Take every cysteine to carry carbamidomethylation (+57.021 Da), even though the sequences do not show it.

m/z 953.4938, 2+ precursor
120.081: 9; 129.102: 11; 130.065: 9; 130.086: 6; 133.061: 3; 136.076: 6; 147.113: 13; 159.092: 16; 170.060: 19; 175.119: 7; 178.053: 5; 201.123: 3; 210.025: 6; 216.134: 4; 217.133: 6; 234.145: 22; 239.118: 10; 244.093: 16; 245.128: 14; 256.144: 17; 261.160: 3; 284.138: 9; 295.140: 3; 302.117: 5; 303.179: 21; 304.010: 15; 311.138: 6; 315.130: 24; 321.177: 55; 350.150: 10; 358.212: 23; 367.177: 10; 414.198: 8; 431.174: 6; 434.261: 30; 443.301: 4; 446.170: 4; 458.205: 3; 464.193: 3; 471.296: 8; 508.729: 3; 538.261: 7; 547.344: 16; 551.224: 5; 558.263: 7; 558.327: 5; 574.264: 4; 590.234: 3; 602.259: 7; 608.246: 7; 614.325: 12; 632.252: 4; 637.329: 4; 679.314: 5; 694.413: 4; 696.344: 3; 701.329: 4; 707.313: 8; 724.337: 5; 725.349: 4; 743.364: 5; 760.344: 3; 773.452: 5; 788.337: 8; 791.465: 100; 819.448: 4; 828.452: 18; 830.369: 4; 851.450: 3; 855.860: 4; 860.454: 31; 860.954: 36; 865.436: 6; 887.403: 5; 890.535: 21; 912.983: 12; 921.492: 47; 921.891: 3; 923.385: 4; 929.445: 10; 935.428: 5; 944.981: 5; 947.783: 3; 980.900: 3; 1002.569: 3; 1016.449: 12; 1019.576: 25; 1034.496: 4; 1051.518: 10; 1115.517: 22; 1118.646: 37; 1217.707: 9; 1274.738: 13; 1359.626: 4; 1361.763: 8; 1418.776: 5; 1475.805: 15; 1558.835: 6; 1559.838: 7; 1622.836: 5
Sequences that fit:
- WPM[+15.9949]GGSGVVEVPFLLSSK (99%)
Mods: oxidation on M3; Theoretical neutral mass: 1904.9706 Da; Share of listed intensity explained: 69%; Bonds covered: 17 of 17; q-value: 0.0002; Protein match: Astacin-like metalloendopeptidase (ASTL, Q6HA08)
Annotated peaks:
imm(F): 120.081
y1-H2O: 129.102
y1-NH3: 130.086
y1: 147.113
imm(W): 159.092
internal LS: 201.123
y2-H2O: 216.134
internal PF-CO: 217.133
y2: 234.145
internal PF: 245.128
a2: 256.144
internal FL: 261.160
b2: 284.138
internal PM[+15.9949]G: 302.117
y3: 321.177
internal PFL: 358.212
b3-CH4SO: 367.177
b3: 431.174
y4: 434.261
internal PM[+15.9949]GGS: 446.170
internal PFLL: 471.296
y5: 547.344
internal PFLLS: 558.327
b6: 632.252
y6: 694.413
b8-CH4SO: 724.337
a8: 760.344
y7-H2O: 773.452
b8: 788.337
y7: 791.465
y17-CH4SO^2: 828.452
y17-H2O^2: 851.450
y17^2: 860.454
y17^2 isotope: 860.954
b9: 887.403
y8: 890.535
p-CH4SO^2: 921.492
p-NH3^2: 944.981
b10: 1016.449
y9: 1019.576
b11-CH4SO: 1051.518
b11: 1115.517
y10: 1118.646
y11: 1217.707
y12: 1274.738
b13: 1359.626
y13: 1361.763
y14: 1418.776
y15: 1475.805
y16: 1622.836

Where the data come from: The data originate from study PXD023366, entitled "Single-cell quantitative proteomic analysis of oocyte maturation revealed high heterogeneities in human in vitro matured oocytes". Taxonomy: Homo sapiens. The sample: material: oocyte (single cell); time: metaphase II; treatment: in vitro maturation. Protein digestion was performed with trypsin. These are HCD spectra acquired on Q Exactive HF.